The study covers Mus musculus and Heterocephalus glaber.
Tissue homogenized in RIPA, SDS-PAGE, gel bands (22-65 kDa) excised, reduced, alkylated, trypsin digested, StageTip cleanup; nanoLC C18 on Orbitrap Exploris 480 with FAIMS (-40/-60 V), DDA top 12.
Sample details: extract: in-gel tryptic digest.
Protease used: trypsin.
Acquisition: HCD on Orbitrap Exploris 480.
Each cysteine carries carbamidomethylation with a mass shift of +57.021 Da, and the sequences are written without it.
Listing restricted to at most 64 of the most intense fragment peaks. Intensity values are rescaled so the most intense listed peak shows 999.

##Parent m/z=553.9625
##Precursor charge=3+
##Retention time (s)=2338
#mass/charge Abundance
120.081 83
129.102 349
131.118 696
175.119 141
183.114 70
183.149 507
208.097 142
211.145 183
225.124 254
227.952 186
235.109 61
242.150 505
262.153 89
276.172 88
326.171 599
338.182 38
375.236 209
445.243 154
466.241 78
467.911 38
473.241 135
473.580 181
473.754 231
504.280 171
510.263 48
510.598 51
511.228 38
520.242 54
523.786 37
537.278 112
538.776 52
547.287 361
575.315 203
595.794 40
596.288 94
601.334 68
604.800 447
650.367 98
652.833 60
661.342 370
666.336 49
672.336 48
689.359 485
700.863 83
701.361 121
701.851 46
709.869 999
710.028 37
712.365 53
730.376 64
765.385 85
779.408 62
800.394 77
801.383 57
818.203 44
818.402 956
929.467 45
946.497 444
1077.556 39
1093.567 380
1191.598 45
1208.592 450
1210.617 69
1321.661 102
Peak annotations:
y1 +R	175.119
y2 +S	262.153
y3 +L	375.236
y4 +E	504.280
y5 +A	575.315
y6 +N	689.359
y7 +E	818.402
y8 +K	946.497
y8 2+	473.754
y9 +F	1093.567
y9 2+	547.287
y10 +D	1208.592
y10 2+	604.800
y11 2+ +L	661.342
y12 2+ +P	709.869
y12 3+	473.580
b2 +LQ	242.150
y6-NH3	672.336
y7-H2O	800.394
y8-NH3	929.467
y9-NH3 2+	538.776
y10-H2O 2+	595.794
y10-NH3 2+	596.288
y11-NH3 2+	652.833
y12-H2O 2+	700.863
y12-NH3 2+	701.361
y13-NH3 2+	765.385
b2-NH3	225.124
int. PL-CO	183.149
int. PL	211.145
int. FK	276.172
int. PLD	326.171
int. PLDF	473.241
int. DFKE	520.242
int. PLDFK	601.334
int. PLDFKE	730.376
immonium F	120.081
Candidates:
#1 LQPLDFKENAELSR: 0.99
Modified residues: none | Elemental formula: C73H118N20O24 | Share of listed intensity explained: 77% | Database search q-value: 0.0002